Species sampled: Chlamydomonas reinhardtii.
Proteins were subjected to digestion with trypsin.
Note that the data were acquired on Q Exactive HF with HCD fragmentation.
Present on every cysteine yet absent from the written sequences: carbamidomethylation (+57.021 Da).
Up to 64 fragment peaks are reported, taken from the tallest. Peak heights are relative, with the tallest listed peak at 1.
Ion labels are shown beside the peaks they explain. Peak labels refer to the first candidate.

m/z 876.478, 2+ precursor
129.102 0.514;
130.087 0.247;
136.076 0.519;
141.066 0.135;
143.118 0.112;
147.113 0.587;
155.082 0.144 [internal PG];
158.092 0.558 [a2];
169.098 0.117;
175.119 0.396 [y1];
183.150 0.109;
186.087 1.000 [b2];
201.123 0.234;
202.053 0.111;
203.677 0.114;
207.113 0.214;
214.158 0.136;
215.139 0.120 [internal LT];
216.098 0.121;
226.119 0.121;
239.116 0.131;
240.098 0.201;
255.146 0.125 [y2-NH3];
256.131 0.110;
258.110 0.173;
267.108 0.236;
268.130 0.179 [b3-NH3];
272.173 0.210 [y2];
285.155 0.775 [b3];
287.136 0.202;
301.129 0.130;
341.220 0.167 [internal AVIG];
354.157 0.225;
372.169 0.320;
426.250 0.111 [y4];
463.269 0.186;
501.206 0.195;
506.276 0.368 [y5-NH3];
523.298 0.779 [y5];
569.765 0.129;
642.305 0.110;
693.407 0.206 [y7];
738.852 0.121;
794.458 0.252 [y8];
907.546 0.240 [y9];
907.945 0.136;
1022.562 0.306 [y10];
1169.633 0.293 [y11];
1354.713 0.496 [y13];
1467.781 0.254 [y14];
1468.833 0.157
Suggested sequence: NAVIGQFDLTGLPPGPR
Confidence in the match: 99%
Modified residues: none | Calculated monoisotopic mass: 1750.9366 Da | Taxon: Chlamydomonas reinhardtii